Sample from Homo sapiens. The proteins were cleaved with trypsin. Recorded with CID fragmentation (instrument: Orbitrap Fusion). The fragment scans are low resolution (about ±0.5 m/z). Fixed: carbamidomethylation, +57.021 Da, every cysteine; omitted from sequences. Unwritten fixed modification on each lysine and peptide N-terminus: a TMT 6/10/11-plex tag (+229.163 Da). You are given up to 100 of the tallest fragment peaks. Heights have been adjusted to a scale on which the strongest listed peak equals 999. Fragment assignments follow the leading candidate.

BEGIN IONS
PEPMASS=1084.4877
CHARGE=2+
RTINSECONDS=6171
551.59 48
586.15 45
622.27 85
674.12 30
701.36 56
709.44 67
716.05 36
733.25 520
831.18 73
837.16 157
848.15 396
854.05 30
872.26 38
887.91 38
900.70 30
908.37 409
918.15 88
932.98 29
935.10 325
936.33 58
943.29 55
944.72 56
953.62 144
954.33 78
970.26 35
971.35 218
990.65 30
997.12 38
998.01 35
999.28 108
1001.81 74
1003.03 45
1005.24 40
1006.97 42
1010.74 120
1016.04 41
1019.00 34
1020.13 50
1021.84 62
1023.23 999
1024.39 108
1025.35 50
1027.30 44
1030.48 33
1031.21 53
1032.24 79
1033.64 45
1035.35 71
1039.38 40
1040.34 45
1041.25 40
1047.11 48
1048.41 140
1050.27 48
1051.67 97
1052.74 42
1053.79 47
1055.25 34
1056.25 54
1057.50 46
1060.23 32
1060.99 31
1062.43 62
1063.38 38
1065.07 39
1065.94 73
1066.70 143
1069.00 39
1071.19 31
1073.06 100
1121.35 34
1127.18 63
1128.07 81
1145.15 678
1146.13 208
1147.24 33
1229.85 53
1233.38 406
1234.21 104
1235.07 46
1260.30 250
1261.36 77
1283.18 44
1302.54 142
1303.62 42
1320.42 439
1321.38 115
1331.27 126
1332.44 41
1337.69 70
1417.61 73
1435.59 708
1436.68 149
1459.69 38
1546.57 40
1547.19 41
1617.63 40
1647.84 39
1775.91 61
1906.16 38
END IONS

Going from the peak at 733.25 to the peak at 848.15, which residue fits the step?
The gap amounts to 114.90; the matching residue is aspartate (D) at residue mass 115.03.

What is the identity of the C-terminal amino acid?
It is glutamate (E).

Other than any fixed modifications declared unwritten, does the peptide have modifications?
No, nothing to report.

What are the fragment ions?
- b8+, 1023.23
- b12+, 1435.59
- y10+, 1145.15
- y6+, 733.25
- b11+, 1320.42
- b7+, 908.37
- b10+, 1233.38
- y7+, 848.15
- y8+, 935.10
- y11+, 1260.30
- y10+ 13C, 1146.13
- b6+, 837.16
- b12+ 13C, 1436.68
- b11-H2O+, 1302.54
- y9+, 1048.41
- y12+, 1331.27
- b11+ 13C, 1321.38
- b8+ 13C, 1024.39
- b10+ 13C, 1234.21
- y8-NH3+, 918.15
- b4+, 622.27
- y11+ 13C, 1261.36
- y10-H2O+, 1127.18
- y9-NH3+, 1031.21
- b11-H2O+ 13C, 1303.62
- y12+ 13C, 1332.44
- b8-H2O+, 1005.24
- y6-NH3+, 716.05

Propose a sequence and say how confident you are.
SFSASQADPLSDPDQMNE
Posterior probability: 0.99
Other contenders: none

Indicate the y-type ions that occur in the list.
y6, y7, y8, y9, y10, y11 and y12.

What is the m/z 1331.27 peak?
That peak, m/z 1331.27, is y12+: the last 12 residues (ADPLSDPDQMNE), charge 1+.

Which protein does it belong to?
Pro-glucagon (GCG, P01275), residues 32 to 49.

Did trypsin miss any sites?
Missed sites: 0.